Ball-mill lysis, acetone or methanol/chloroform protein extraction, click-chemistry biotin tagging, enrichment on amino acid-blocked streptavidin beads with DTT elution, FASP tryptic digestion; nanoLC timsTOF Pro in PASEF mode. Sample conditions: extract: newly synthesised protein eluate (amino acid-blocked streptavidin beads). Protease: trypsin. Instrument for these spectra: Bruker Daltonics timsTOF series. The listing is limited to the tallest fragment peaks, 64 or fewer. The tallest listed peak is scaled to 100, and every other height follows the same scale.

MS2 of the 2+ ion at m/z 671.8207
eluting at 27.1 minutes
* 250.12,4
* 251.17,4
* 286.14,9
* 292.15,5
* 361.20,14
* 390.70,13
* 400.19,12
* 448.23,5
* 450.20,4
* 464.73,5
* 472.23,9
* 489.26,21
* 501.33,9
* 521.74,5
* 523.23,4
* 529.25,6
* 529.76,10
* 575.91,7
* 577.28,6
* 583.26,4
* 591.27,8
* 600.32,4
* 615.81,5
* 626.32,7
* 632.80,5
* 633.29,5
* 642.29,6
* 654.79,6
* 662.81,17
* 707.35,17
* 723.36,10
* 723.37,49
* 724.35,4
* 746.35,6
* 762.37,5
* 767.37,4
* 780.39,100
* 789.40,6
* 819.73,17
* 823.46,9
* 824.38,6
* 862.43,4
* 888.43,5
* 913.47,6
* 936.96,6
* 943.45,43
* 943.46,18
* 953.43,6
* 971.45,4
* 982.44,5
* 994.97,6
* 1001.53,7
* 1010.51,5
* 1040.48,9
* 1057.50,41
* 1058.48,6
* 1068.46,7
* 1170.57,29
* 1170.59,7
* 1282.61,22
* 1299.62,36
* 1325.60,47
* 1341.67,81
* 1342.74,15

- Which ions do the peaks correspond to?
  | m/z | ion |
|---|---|
| 361.20 | y2 |
| 489.26 | y3 |
| 626.32 | y4 |
| 723.37 | y5 |
| 780.39 | y6 |
| 390.70 | y6^2 |
| 943.46 | y7 |
| 472.23 | y7^2 |
| 1057.50 | y8 |
| 529.25 | y8^2 |
| 1170.59 | y9 |
| 286.14 | b2 |
| 400.19 | b3 |
| 982.44 | b8 |
| 1040.48 | y8-17 |
| 577.28 | y9-17^2 |
| 662.81 | parent-18^2 |

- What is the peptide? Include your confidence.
  [Carbamyl]-ELNYGPHQWR
Assignment confidence: 0.90

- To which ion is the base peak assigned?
  The annotation at m/z 780.39 is y6, which stands for the last 6 residues (GPHQWR), charge 1+.

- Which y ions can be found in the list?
  y2, y3, y4, y5, y6, y7, y8 and y9.

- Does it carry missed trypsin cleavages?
  Zero.

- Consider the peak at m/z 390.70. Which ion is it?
  The peak at m/z 390.70 belongs to y6^2, i.e. the last 6 residues (GPHQWR), charge 2+.